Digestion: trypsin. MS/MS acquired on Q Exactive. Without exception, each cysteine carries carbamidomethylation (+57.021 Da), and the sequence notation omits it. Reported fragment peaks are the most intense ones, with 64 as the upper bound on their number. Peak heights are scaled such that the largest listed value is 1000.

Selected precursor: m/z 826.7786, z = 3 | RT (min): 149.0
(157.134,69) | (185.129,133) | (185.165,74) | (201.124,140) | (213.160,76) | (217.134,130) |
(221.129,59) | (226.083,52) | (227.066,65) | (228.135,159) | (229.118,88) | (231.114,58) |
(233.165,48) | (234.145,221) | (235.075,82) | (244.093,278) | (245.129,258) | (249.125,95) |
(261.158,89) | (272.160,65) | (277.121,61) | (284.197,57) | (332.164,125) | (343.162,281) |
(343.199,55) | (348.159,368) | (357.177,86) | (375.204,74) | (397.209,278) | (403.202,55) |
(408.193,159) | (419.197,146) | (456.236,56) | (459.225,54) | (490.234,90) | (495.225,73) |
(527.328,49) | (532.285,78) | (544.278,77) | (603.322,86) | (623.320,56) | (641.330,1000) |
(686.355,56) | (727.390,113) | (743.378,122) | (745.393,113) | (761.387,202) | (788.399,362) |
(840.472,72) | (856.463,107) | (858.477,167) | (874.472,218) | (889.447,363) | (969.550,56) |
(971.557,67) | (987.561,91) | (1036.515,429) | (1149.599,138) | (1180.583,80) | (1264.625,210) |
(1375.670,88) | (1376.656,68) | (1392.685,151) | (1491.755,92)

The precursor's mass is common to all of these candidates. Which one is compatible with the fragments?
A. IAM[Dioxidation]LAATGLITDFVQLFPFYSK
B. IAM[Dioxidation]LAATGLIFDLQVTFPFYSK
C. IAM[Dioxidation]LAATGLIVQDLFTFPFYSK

C
Matched b and y fragment ions: 13 for A, 14 for B and 18 for C.

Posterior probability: 0.90
Peaks accounted for: y2 = 234.145; y3 = 397.209; y4 = 544.278; y5 = 641.330; y6 = 788.399; y7 = 889.447; y8 = 1036.515; y9 = 1149.599; y10 = 1264.625; y11 = 1392.685; y12 = 1491.755; b2 = 185.129; b3 = 348.159; b5 = 532.285; b6 = 603.322; b8 = 761.387; b9 = 874.472; b10 = 987.561; y5-18 = 623.320; y11-17 = 1375.670; b7-18 = 686.355; b8-18 = 743.378; b9-18 = 856.463; b10-18 = 969.550; a2 = 157.134; int. IV-28 = 185.165; int. DL-28 = 201.124; int. IV = 213.160; int. FP-28 = 217.134; int. FT-28 = 221.129; int. VQ = 228.135; int. DL = 229.118; int. FT-18 = 231.114; int. LF-28 = 233.165; int. AM[Dioxidation] = 235.075; int. QD = 244.093; int. FP = 245.129; int. FT = 249.125; int. LF = 261.158; int. TGL = 272.160; int. M[Dioxidation]L = 277.121; int. GLI = 284.197; int. VQD = 343.162; int. ATGL = 343.199; int. QDL = 357.177; int. PFY = 408.193; int. AM[Dioxidation]LA = 419.197; int. PFYS = 495.225